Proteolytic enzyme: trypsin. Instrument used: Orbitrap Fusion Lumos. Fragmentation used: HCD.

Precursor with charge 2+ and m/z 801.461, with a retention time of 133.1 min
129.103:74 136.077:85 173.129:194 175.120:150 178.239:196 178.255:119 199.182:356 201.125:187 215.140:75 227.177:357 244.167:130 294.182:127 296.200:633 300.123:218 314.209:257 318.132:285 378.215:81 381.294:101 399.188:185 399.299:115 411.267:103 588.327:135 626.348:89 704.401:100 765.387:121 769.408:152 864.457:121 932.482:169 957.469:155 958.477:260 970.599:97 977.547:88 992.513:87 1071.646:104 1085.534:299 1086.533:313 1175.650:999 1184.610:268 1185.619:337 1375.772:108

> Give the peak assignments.
y_2 +PK (244.167), y_6 (765.387), y_7 +V (864.457), y_8 +I (977.547), y_10 +PT (1175.650), y_10++ (588.327), y_12 +SI (1375.772), b_2 +IL (227.177), b_3 +S (314.209), y_1-H2O (129.103), b_3-H2O (296.200), a_2 (199.182), int. LS-CO (173.129), int. LS (201.125), int. TI (215.140), int. LSIP (411.267), Imm-Y (136.077)

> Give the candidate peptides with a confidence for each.
ILSIPTIVTEQYPK
Match confidence: 0.99